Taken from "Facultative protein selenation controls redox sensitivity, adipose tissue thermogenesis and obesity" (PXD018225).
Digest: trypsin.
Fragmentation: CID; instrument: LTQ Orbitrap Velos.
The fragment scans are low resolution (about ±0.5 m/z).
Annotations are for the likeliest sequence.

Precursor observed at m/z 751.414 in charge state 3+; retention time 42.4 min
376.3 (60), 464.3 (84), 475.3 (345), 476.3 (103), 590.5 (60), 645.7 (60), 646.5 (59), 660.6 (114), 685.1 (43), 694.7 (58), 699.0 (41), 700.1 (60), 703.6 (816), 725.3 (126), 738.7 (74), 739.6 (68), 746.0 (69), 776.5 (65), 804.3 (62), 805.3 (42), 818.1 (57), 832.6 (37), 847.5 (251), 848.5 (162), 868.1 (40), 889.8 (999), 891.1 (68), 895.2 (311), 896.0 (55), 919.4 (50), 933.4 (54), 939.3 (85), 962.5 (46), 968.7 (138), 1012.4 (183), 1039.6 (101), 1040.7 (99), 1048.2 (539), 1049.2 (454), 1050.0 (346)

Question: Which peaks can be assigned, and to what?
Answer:
889.8 b11++
703.6 b8++
475.3 y2
895.2 y11++
847.5 y5
848.5 y5 13C
968.7 y12++
725.3 y8++
660.6 y7++
476.3 y2 13C
939.3 b12++
464.3 b2
776.5 y4
804.3 b5
376.3 y1
590.5 y3
933.4 b6
962.5 y6
805.3 b5 13C

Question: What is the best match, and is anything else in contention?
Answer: [+229.1629]-SFPNEEK[+229.1629]DAWDVK[+229.1629]
Assignment confidence: 0.99

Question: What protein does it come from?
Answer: Disintegrin and metalloproteinase domain-containing protein 17 (Adam17, Q9Z0F8), residues 303 to 315.

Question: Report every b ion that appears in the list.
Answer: b2, b5, b6, b8, b11 and b12.

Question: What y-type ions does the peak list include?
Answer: y1, y2, y3, y4, y5, y6, y7, y8, y11 and y12.